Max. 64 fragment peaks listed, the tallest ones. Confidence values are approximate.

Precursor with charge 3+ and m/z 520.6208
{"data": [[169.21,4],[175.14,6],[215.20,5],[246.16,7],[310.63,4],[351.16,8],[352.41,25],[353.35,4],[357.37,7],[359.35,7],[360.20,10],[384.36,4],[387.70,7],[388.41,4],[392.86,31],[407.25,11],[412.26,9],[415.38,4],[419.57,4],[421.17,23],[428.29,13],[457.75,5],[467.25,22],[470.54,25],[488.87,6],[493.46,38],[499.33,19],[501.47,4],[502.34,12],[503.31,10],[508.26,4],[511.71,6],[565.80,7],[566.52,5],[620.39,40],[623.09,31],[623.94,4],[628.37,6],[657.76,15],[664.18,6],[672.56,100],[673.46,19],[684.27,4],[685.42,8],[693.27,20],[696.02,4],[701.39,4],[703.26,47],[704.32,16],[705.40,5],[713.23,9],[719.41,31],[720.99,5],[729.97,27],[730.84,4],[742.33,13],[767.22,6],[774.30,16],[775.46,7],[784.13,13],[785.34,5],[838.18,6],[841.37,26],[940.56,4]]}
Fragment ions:
175.14 y1
246.16 y2
359.35 y3
620.39 y5
719.41 y6
360.20 y6²⁺
428.29 b4
628.37 b6
685.42 b7
742.33 b8
841.37 b9
421.17 b9²⁺
940.56 b10
657.76 b13²⁺
693.27 b14²⁺
502.34 y4-NH3
701.39 y6-H2O
412.26 b9-H2O²⁺
Putative peptide: VRGDSIGGVVTC[+57.0215]IAR
Match probability: 99%
Not ruled out: none found
Error: +10.0 ppm
Matched intensity: 30%
Backbone bonds with an ion: 9 of 14
Protein: Chorismate synthase (Os03g0254800, A0A8J8YH63)
Species: Oryza sativa
Order taken from the database: V1-D4, S5-I6, T11-C12

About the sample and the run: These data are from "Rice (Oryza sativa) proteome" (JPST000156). The biological source of the sample is Oryza sativa. Tryptic digests of cultured rice cell proteins, optionally fractionated by SCX or IEF; nanoLC-MS/MS on an LTQ Orbitrap hybrid ion trap-orbitrap. Conditions of this sample: material: undifferentiated cultured cells; extract: tryptic digest; fraction: IEF fraction 5. Protease used: trypsin. Instrument for these spectra: LTQ Orbitrap. Low-resolution MS/MS; allow 0.5 m/z on fragment masses.